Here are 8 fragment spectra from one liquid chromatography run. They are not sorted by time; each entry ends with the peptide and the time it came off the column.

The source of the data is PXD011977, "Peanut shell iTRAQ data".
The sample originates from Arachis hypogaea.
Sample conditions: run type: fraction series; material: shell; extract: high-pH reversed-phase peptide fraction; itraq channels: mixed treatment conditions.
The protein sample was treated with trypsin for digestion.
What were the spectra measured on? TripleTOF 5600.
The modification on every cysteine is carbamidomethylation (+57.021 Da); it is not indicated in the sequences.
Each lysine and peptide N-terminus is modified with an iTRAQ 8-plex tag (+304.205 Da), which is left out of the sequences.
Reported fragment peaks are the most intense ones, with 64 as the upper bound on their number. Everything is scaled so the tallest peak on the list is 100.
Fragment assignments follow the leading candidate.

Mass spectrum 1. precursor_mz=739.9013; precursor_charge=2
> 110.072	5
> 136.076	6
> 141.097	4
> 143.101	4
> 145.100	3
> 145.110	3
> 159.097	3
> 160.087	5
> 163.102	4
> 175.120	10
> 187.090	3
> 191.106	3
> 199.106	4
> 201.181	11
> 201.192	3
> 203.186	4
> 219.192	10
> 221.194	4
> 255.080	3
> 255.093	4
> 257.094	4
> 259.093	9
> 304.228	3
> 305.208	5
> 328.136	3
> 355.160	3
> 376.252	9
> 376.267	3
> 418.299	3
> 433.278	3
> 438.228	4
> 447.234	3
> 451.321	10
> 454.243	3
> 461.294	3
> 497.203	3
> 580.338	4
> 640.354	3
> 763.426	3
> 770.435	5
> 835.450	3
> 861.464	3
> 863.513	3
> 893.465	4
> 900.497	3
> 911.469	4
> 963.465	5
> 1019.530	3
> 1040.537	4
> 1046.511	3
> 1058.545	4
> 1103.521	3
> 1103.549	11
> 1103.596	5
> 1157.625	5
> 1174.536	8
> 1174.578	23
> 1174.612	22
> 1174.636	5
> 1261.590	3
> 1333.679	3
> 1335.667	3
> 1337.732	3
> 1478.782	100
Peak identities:
- y1, 175.120
- y6, 770.435
- y8, 1046.511
- y9, 1103.549
- b1, 376.252
- b2, 433.278
- b3, 580.338
- b6, 911.469
- b7, 1058.545
- b8, 1157.625
- b6-H2O, 893.465
- b7-H2O, 1040.537
Candidate: AGFETTFVFR (prob. 0.99)
Eluted at 31.8 min

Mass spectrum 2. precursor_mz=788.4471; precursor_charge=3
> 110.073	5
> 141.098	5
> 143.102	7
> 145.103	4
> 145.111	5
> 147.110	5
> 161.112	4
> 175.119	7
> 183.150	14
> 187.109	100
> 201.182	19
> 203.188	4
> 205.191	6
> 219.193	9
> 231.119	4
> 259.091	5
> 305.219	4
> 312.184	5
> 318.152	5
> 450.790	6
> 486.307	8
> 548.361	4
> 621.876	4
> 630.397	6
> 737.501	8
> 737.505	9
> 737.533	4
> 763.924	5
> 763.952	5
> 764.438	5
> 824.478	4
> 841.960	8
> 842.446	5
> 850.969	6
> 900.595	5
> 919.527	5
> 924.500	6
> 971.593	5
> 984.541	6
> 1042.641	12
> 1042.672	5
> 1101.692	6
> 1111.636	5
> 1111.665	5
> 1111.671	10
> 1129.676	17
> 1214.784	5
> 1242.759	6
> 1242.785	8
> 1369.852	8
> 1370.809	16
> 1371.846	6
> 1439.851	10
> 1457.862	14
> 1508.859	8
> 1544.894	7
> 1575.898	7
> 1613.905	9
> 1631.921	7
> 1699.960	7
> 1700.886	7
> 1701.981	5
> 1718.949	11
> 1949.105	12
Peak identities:
- y2, 187.109
- b1, 737.505
- b2²⁺, 450.790
- b3, 971.593
- b3²⁺, 486.307
- b4, 1042.641
- b5, 1129.676
- b6, 1242.759
- b6²⁺, 621.876
- b7, 1370.809
- b8, 1457.862
- b9, 1544.894
- b10, 1631.921
- b11, 1718.949
- b5-H2O, 1111.671
- b8-H2O, 1439.851
- b9-H2O²⁺, 763.952
- b9-NH3²⁺, 764.438
- b10-H2O, 1613.905
- b11-H2O²⁺, 850.969
- b12-H2O²⁺, 924.500
Candidate: KYAASLQSSSSFTPIPA (prob. 0.99)
Eluted at 25.5 min

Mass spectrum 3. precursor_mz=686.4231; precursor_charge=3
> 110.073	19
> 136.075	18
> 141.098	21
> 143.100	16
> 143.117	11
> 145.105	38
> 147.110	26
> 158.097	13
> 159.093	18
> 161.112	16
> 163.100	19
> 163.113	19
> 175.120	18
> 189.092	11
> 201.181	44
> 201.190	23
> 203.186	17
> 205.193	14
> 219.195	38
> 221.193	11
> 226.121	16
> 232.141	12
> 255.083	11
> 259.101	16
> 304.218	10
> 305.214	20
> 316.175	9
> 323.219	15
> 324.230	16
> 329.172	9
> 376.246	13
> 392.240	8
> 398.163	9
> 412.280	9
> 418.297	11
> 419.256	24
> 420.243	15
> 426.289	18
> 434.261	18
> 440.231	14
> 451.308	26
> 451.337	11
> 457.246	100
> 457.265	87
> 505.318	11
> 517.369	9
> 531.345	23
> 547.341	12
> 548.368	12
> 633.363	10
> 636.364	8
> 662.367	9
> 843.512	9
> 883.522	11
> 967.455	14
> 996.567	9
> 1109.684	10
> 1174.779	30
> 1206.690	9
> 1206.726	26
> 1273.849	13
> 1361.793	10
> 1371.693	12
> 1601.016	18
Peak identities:
- y1, 175.120
- y2, 232.141
- y4, 457.246
- y9, 996.567
- y10, 1109.684
- y11, 1206.726
- b1, 419.256
- b2²⁺, 426.289
- b4²⁺, 531.345
- b5, 1174.779
- b6, 1273.849
- b9, 1601.016
- y4-NH3, 440.231
- PIL internal, 324.230
- cleaved tag, 305.214
Candidate: NKPILVVLDPQGR (prob. 0.99)
Eluted at 25.3 min

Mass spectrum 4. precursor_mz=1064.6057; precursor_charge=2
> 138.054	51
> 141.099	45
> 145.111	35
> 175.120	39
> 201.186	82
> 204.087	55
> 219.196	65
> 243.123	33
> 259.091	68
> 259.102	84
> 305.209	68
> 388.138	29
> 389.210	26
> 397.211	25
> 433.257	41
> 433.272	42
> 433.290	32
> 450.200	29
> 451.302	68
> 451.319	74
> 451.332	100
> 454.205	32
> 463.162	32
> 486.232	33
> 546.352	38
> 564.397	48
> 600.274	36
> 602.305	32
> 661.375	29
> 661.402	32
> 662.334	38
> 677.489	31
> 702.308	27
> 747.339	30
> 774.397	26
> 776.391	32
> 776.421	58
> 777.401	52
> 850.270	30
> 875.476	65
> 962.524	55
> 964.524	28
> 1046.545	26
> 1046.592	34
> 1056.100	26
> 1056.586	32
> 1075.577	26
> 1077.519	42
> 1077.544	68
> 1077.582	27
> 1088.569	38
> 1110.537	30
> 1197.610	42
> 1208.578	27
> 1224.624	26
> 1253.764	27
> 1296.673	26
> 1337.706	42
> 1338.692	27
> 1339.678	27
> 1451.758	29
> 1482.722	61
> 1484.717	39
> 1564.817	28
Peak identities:
- y1, 451.319
- y2, 564.397
- y3, 677.489
- y8, 1253.764
- b1, 433.272
- b2, 546.352
- b3, 661.375
- b4, 776.421
- b5, 875.476
- b6, 962.524
- b7, 1077.544
- b8, 1224.624
- b9, 1337.706
- b10, 1451.758
- b11, 1564.817
- precursor-NH3²⁺, 1056.100
Candidate: QLDDVSDFLNLIK (prob. 0.99)
Eluted at 54.9 min

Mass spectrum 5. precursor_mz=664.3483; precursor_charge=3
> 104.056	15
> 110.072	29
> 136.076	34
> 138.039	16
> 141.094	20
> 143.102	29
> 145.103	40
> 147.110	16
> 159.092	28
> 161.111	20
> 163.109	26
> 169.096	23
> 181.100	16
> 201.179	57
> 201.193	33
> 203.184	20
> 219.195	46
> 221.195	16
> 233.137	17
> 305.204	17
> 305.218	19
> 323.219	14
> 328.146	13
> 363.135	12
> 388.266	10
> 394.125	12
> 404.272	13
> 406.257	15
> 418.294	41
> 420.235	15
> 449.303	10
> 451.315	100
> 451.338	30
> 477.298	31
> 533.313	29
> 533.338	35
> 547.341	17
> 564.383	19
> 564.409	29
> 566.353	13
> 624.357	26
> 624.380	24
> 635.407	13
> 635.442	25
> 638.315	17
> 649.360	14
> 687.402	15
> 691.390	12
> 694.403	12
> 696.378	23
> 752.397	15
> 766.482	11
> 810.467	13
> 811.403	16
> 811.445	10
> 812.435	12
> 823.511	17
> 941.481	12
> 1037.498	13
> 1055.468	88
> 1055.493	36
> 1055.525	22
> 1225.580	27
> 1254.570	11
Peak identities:
- y1, 451.315
- y2, 564.409
- y3, 635.442
- y4, 766.482
- y5, 823.511
- b1, 418.294
- b2, 533.313
- b3, 696.378
- b4, 811.403
- b6, 1055.493
- b8, 1225.580
- DYD internal, 394.125
- M immonium, 104.056
- Y immonium, 136.076
Candidate: LDYDEDIGMALK (prob. 0.99)
Eluted at 32.5 min

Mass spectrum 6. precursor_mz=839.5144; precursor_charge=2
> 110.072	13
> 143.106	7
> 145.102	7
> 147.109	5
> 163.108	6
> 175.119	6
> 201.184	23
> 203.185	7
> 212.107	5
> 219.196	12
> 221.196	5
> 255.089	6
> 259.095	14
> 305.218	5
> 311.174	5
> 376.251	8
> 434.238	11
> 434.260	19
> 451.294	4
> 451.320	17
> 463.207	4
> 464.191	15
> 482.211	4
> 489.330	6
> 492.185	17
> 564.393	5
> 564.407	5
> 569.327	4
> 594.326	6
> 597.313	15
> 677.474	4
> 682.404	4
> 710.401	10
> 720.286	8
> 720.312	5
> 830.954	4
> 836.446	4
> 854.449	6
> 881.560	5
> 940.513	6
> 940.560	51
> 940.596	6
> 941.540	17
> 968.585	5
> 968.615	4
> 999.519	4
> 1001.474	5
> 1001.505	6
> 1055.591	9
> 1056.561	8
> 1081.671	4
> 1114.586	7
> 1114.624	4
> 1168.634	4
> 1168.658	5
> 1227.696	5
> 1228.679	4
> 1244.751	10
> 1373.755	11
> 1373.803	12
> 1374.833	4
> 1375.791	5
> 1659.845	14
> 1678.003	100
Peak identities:
- y1, 451.320
- y2, 564.407
- y3, 677.474
- y5, 881.560
- y6, 968.615
- y7, 1081.671
- y8, 1244.751
- b1, 434.260
- b2, 597.313
- b3, 710.401
- b5, 854.449
- b6, 1001.505
- b7, 1114.624
- b8, 1227.696
- b5-H2O, 836.446
- a2, 569.327
- a3, 682.404
- precursor, 1678.003
Candidate: EYLSGFILK (prob. 0.99)
Eluted at 33.6 min

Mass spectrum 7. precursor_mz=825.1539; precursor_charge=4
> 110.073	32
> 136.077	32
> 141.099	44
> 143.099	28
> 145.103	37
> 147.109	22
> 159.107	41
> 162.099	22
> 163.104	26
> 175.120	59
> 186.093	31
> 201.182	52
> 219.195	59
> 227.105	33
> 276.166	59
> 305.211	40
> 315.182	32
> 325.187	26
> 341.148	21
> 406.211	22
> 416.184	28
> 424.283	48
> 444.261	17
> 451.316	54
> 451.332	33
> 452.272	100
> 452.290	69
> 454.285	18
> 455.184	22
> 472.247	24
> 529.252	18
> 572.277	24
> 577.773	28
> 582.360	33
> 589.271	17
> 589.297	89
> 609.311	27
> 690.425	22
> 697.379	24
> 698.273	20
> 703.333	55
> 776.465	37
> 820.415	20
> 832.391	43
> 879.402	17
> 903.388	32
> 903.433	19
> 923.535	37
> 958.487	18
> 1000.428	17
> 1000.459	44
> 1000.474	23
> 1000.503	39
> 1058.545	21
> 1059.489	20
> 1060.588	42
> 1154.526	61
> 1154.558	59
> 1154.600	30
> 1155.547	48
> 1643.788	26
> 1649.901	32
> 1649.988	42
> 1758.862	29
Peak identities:
- y1, 175.120
- y2, 276.166
- y5, 589.297
- y6, 703.333
- y7, 832.391
- y8, 903.433
- y9, 1000.474
- y10²⁺, 529.252
- y11, 1154.558
- y11²⁺, 577.773
- b1, 452.272
- b4, 776.465
- b5, 923.535
- b6, 1060.588
- b11, 1643.788
- y5-NH3, 572.277
- a1, 424.283
- PIN internal, 325.187
- PEN internal, 341.148
- PENNEN internal, 698.273
- H immonium, 110.073
Candidate: FPINFHPENNENEEQPGPAENPSETR (prob. 0.99)
Eluted at 22.7 min

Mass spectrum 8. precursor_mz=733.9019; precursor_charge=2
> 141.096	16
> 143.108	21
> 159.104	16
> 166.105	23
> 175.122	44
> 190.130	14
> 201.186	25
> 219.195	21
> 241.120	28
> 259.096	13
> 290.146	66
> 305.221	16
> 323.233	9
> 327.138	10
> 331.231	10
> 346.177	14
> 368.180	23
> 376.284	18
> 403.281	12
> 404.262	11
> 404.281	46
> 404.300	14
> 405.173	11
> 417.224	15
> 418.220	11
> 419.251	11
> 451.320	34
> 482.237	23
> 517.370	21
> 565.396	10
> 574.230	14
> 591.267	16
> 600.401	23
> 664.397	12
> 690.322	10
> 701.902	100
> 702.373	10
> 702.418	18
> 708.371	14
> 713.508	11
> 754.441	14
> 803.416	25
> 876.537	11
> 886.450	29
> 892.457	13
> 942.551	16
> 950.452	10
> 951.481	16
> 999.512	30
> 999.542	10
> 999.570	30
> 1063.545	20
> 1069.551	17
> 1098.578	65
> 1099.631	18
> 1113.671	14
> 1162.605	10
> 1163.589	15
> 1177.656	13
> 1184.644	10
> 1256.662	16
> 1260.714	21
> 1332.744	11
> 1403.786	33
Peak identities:
- y1, 175.122
- y2, 290.146
- y3, 405.173
- y5, 690.322
- y6, 803.416
- y7, 950.452
- y8, 1063.545
- b1, 404.281
- b2, 517.370
- b3, 664.397
- b5, 876.537
- b7, 1177.656
- y4-NH3, 574.230
- b3-CH4SO, 600.401
- a1, 376.284
- precursor-CH4SO²⁺, 701.902
Candidate: VLM[Oxidation]LVWDDR (prob. 0.99)
Eluted at 46.1 min